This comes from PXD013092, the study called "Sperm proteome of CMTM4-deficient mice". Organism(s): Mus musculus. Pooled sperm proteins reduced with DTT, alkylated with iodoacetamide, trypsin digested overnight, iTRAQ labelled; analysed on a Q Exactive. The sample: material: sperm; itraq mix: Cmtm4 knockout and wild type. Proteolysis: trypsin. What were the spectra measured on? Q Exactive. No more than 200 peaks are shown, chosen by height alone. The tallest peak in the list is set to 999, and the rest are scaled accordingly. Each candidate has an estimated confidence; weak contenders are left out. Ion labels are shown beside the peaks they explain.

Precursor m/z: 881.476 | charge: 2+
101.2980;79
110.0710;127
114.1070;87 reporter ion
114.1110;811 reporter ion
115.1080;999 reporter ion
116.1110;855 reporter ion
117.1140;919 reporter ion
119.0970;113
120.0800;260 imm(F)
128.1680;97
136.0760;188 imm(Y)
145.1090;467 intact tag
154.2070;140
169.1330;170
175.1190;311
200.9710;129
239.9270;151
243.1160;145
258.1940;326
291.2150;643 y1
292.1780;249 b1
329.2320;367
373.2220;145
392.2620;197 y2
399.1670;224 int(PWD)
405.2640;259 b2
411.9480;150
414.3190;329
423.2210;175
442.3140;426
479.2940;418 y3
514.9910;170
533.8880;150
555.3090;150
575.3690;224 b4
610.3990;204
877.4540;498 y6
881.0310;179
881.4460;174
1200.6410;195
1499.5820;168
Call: [iTRAQ4plex]-FLLGYFPWDSTK[iTRAQ4plex]
Probability: 99%
Formula: C82[13C]6H124N16[15N]2O20 | Calculated mass: 1760.9381 Da | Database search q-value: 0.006 | Protein's organism: Mus musculus | Precursor neutral mass: 1760.937 Da | Residues whose order the peaks leave open: L3-G4, Y5-F6, P7-D9